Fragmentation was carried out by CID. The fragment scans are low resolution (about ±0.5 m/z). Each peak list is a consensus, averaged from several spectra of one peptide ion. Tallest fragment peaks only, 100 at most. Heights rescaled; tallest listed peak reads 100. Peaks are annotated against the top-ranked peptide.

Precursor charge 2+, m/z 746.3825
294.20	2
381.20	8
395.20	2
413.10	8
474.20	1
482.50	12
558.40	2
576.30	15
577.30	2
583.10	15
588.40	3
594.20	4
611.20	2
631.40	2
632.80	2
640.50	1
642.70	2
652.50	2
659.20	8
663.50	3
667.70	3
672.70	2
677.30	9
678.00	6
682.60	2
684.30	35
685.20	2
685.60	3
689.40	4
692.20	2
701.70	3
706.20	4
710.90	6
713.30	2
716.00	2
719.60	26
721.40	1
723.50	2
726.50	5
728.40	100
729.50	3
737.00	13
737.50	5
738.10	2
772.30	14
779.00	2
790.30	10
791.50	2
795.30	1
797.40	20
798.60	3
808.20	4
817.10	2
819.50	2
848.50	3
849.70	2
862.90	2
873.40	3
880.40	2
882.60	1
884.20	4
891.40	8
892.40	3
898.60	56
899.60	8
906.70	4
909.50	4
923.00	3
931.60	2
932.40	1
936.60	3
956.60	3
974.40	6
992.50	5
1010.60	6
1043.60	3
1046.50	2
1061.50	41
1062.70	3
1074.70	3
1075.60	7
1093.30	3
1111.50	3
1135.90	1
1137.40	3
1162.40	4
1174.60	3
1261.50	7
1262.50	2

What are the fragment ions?
381.20 y3 +SFK; 482.50 y4 +T; 583.10 y5 +T; 684.30 y6 +T; 797.40 y7 +L; 898.60 y8 +T; 1061.50 y9 +Y; 1174.60 y10 +L; 1261.50 y11 +S; 594.20 b5; 909.50 b8 +TLT; 1010.60 b9 +T; 1111.50 b10 +T; 880.40 y8-H2O; 1043.60 y9-H2O; 413.10 b4-H2O; 576.30 b5-H2O; 677.30 b6-H2O; 790.30 b7-H2O; 891.40 b8-H2O; 992.50 b9-H2O; 737.00 prec-H2O 2+; 577.30 b5-H2O isotope; 685.20 y6 isotope; 798.60 y7 isotope; 892.40 b8-H2O isotope; 899.60 y8 isotope; 1062.70 y9 isotope; 1262.50 y11 isotope

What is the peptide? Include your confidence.
1. ETSLYTLTTTSFK (almost certain, 99%)

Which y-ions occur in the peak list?
y3, y4, y5, y6, y7, y8, y9, y10 and y11.

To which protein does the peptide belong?
Midasin (mdn1, O94248), residues 1951 to 1963.